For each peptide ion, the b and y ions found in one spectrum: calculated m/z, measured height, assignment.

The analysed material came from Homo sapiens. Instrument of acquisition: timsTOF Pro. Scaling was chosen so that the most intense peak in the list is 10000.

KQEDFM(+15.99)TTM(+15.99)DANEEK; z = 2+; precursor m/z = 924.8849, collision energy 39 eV
-----
276.155 = 6919 = y2
386.203 = 1504 = b3
405.198 = 5039 = y3
501.230 = 5039 = b4
519.241 = 9849 = y4
590.278 = 10000 = y5
648.299 = 752 = b5
705.305 = 2030 = y6
795.334 = 4285 = b6
852.340 = 4136 = y7
896.382 = 2330 = b7
953.388 = 2856 = y8
1054.436 = 5337 = y9
1330.529 = 3459 = b11
1348.540 = 4136 = y11
1573.615 = 827 = b13
1702.657 = 752 = b14
-----

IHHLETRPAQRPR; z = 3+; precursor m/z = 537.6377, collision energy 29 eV
-----
251.150 = 6572 = b2
272.172 = 5835 = y2
388.209 = 6479 = b3
491.289 = 6758 = y8^2
556.331 = 5000 = y4
612.352 = 9814 = y10^2
630.336 = 3240 = b5
680.881 = 10000 = y11^2
724.421 = 4722 = y6
-----

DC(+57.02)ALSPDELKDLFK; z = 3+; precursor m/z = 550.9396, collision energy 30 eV
-----
294.181 = 5498 = y2
347.102 = 3101 = b3
407.265 = 6099 = y3
460.186 = 2900 = b4
522.292 = 2700 = y4
552.800 = 10000 = y9^2
565.263 = 2300 = b10^2
596.316 = 8101 = y10^2
650.387 = 8501 = y5
652.858 = 2500 = y11^2
763.471 = 2600 = y6
1007.541 = 2600 = y8
1104.594 = 4900 = y9
1191.626 = 1000 = y10
-----

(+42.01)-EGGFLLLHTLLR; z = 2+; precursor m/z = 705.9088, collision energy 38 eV
-----
229.082 = 1384 = b2
286.103 = 5254 = b3
288.203 = 1121 = y2
401.287 = 1758 = y3
433.172 = 7559 = b4
502.335 = 4658 = y4
546.256 = 2131 = b5
639.394 = 10000 = y5
659.340 = 1077 = b6
752.478 = 6089 = y6
772.424 = 615 = b7
865.562 = 4482 = y7
909.483 = 681 = b8
978.646 = 3999 = y8
1010.531 = 1165 = b9
1125.714 = 1230 = y9
1182.736 = 220 = y10
1236.699 = 791 = b11
1239.757 = 945 = y11
-----

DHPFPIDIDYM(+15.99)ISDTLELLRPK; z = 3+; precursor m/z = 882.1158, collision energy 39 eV
-----
244.166 = 1934 = y2
253.093 = 5068 = b2
350.146 = 6001 = b3
378.242 = 3333 = y6^2
400.267 = 3867 = y3
411.693 = 10000 = b7^2
468.235 = 4534 = b8^2
485.308 = 5269 = y8^2
497.214 = 1600 = b4
513.351 = 3601 = y4
525.748 = 7266 = b9^2
542.822 = 5469 = y9^2
586.338 = 4199 = y10^2
607.280 = 4600 = b10^2
626.435 = 2800 = y5
680.798 = 4133 = b11^2
707.351 = 3333 = b6
716.397 = 6533 = y12^2
737.340 = 5332 = b12^2
755.477 = 3867 = y6
797.929 = 1466 = y13^2
822.378 = 2067 = b7
838.369 = 4333 = b14^2
855.443 = 1600 = y14^2
868.561 = 667 = y7
888.893 = 3132 = b15^2
911.985 = 3401 = y15^2
935.462 = 3267 = b8
969.609 = 2200 = y8
1009.956 = 6201 = b17^2
1026.040 = 7002 = y17^2
1050.489 = 4734 = b9
1074.567 = 2666 = y18^2
1084.636 = 3066 = y9
1148.101 = 4800 = y19^2
1171.668 = 5332 = y10
1196.627 = 6001 = y20^2
1201.091 = 2666 = b20^2
1213.552 = 3066 = b10
1284.752 = 1400 = y11
1360.588 = 667 = b11
1473.672 = 667 = b12
-----

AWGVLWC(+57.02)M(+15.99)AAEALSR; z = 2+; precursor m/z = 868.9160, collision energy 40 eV
-----
315.145 = 5244 = b3
375.235 = 2622 = y3
414.214 = 7671 = b4
446.272 = 5532 = y4
527.298 = 5825 = b5
575.315 = 10000 = y5
646.352 = 4175 = y6
713.377 = 5630 = b6
717.389 = 5532 = y7
864.424 = 971 = y8
1024.455 = 1359 = y9
1210.534 = 3787 = y10
1323.618 = 2136 = y11
1479.708 = 2233 = y13
-----

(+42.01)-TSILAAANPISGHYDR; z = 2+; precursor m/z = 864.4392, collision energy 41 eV
-----
290.146 = 3760 = y2
344.182 = 10000 = b3
453.209 = 3901 = y3
457.266 = 4326 = b4
528.303 = 1772 = b5
599.340 = 2837 = b6
647.290 = 2625 = y5
734.322 = 5889 = y6
784.420 = 2837 = b8
847.406 = 5249 = y7
944.458 = 1772 = y8
1058.501 = 1560 = y9
1129.538 = 2554 = y10
1200.576 = 1418 = y11
1271.613 = 3333 = y12
-----

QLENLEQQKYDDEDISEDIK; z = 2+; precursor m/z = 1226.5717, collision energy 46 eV
-----
260.197 = 10000 = y2
375.224 = 1375 = y3
485.235 = 6748 = b4
504.266 = 1500 = y4
591.298 = 6875 = y5
598.320 = 8252 = b5
704.383 = 7749 = y6
727.362 = 4500 = b6
819.409 = 1500 = y7
948.452 = 2625 = y8
1178.506 = 1375 = y10
-----